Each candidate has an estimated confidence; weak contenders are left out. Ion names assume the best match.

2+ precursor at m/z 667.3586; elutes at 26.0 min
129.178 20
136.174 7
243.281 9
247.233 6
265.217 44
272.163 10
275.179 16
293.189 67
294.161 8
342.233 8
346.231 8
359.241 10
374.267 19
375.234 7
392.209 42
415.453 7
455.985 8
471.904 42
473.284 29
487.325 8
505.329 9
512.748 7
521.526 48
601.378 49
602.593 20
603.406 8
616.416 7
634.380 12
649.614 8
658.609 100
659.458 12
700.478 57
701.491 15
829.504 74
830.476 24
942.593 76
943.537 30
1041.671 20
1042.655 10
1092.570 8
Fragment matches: nothing assigned
ID: EYVLEVKNSPR - 60%
Neutral mass: 1332.703 Da

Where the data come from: Recorded for this sample: run type: standard. Method used for fragmentation: HCD. Sample: chemically synthesised peptides.